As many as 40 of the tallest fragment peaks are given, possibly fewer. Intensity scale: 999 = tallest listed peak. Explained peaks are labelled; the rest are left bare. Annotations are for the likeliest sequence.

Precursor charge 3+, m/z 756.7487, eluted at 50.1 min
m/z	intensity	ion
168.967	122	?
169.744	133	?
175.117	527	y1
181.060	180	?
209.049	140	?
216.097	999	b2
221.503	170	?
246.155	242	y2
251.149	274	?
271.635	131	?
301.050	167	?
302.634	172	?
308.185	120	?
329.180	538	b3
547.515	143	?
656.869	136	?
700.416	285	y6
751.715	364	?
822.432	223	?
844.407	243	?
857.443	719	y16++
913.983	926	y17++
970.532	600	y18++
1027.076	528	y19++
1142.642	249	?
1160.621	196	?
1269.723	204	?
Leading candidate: SQLIIANLSGRGDKDVQQVAR - 90%
Chemical formula: C95H166N32O32; Calculated mass: 2267.2346 Da; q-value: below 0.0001; Protein: Tryptophan synthase beta chain (trpB, A0A0K2GDL4); Observed mass: 2267.224 Da; Residues the ladder does not order: S1-Q2, A6-D15, V16-V19

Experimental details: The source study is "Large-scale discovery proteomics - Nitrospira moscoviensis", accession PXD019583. The specimen is from Nitrospira moscoviensis. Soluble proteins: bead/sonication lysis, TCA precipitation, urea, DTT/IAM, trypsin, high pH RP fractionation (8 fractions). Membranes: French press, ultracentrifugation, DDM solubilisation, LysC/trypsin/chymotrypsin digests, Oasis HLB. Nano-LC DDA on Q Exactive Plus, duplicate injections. Experimental condition: run type: fraction series; strain: M-1; genome: NZ_CP011801.1; material: cells; medium: NOB mineral salts medium with nitrite; setting: membrane bioreactor, steady state; extract: soluble protein fraction, high pH reversed-phase fractionated; fraction: high pH fraction 6. The sample was digested using trypsin.